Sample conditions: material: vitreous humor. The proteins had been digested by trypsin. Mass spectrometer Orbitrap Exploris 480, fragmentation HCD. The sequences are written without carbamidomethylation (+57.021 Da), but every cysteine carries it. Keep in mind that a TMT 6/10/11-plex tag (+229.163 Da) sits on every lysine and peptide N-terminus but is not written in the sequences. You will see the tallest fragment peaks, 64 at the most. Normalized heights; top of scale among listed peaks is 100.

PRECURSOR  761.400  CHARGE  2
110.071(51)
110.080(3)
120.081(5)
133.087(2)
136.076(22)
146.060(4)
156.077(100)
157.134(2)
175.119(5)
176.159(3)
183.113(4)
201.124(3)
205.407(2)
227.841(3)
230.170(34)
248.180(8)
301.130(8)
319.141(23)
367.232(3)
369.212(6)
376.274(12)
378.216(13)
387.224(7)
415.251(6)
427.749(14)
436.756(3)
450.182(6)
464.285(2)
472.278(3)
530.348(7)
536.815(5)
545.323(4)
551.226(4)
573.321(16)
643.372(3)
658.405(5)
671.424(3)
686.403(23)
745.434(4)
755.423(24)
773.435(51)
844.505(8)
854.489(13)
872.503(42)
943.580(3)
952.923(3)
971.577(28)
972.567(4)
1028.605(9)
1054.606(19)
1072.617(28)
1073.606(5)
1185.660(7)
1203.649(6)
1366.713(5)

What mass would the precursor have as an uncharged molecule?
Using (m/z − 1.00728) × 2, the mass is 1520.785 Da.

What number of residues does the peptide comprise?
Number of residues: 12.

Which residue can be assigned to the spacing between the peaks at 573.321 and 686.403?
For a gap of 113.082, the match is leucine or isoleucine (L/I), with residue mass 113.084.

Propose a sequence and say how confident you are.
GQGTLSVVTMYH [very high]

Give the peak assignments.
156.077 [y1], 319.141 [y2], 450.182 [y3], 551.226 [y4], 415.251 [b2], 472.278 [b3], 573.321 [b4], 686.403 [b5], 773.435 [b6], 872.503 [b7], 971.577 [b8], 1072.617 [b9], 1203.649 [b10], 1366.713 [b11], 301.130 [y2-18], 755.423 [b6-18], 854.489 [b7-18], 1054.606 [b9-18], 1185.660 [b10-18], 545.323 [a4], 658.405 [a5], 844.505 [a7], 943.580 [a8], 183.113 [int(LS-18)], 201.124 [int(LS)], 387.224 [int(SVVT)], 110.071 [imm H], 136.076 [imm Y], 230.170 [whole tag]